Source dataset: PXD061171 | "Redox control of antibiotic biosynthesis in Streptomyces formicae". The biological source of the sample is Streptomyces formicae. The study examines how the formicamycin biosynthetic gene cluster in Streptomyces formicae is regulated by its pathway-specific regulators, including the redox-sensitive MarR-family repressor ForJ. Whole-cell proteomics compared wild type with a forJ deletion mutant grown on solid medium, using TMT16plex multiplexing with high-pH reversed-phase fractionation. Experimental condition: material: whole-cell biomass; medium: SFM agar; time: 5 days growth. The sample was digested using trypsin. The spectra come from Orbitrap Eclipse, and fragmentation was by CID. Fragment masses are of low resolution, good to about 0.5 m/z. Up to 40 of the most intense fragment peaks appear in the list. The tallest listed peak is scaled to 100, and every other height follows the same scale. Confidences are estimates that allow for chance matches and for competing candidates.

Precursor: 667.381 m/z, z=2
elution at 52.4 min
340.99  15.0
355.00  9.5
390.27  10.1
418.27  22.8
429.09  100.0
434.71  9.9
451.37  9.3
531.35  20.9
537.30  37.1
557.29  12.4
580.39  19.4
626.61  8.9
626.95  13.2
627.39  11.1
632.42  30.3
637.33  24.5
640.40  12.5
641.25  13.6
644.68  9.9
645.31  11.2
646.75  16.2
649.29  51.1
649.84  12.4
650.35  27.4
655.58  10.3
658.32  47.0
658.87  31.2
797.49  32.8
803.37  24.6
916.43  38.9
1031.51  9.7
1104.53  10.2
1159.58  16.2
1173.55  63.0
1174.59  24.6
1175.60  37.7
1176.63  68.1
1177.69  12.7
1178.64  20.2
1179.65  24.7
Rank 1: [TMTpro]-LLHEAYQR [very strong]
Modified residues: a TMTpro tag on the N-terminus; Molecular formula: C54[13C]7H97N15[15N]2O16; Theoretical neutral mass: 1332.7475 Da; Bond coverage: 6 of 7; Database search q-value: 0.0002; Protein: DUF5667 domain-containing protein (KY5_4535c, A0A291QDM1); Precursor neutral mass: 1332.747 Da; Order taken from the database: H3-E4
Labelled peaks: 390.27 a1, 418.27 b1, 434.71 b5^2, 531.35 b2, 537.30 y4, 580.39 b7^2, 640.40 a3, 649.29 y5-NH3, 658.32 p-H2O^2, 797.49 b4, 803.37 y6, 916.43 y7, 1031.51 b6, 1159.58 b7